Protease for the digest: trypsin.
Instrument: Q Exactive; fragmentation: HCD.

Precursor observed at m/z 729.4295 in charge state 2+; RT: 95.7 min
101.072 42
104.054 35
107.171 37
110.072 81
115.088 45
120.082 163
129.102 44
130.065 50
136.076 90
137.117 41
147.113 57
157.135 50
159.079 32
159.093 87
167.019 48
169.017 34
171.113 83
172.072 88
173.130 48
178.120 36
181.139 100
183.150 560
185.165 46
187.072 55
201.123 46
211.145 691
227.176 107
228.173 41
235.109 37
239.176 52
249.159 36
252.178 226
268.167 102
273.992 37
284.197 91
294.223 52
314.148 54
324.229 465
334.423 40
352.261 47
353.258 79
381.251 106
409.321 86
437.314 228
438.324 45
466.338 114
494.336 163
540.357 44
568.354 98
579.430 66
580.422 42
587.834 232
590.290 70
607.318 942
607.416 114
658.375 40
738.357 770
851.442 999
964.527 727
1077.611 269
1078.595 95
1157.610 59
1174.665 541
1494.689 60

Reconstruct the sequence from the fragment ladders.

Precursor m/z = 729.4295, charge = 2+, neutral mass = 1456.844 Da.

y ions, from the C-terminus, starting at water plus a proton (19.018):
y1 181.139: +162.121 = R(+6.02)
y2 252.178: +71.039 = A
y 607.318: +355.140 = unidentified residues
y 738.357: +131.039 = M
y 851.442: +113.085 = L/I
y 964.527: +113.085 = L/I
y 1077.611: +113.084 = L/I
y 1174.665: +97.054 = P
MH+ minus the last y ion: 283.19 = unidentified residues

b series (read from the N-terminus; start 1.007, a proton):
b2 171.113: +170.106 = a gap that may be A + V, or G + L/I (this step gives no order)
b3 284.197: +113.084 = L/I
b4 381.251: +97.054 = P
b5 494.336: +113.085 = L/I
b6 607.416: +113.080 = L/I

That gives <gap 170.106>LPLLLM<gap 355.140>AR(+6.02); these steps do not settle the rest. Read L as L or I.

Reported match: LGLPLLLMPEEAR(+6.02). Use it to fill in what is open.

Gap 170.106 -> LG (170.106)
Gap 355.140 -> PEE (355.138)
The whole peptide comes to 1456.842 Da, against 1456.844 measured.

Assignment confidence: very high, 99%
Assignments:
- 104.054: imm M
- 171.113: b(2)
- 181.139: y(1)
- 183.150: internal LP-CO
- 211.145: internal LP
- 227.176: internal LL
- 252.178: y(2)
- 268.167: internal GLP
- 284.197: b(3)
- 324.229: internal LPL
- 353.258: a(4)
- 381.251: b(4)
- 437.314: internal LPLL
- 466.338: a(5)
- 494.336: b(5)
- 568.354: internal PLLLM
- 587.834: y(10)²⁺
- 590.290: y(5)-NH3
- 607.318: y(5)
- 607.416: b(6)
- 738.357: y(6)
- 851.442: y(7)
- 964.527: y(8)
- 1077.611: y(9)
- 1174.665: y(10)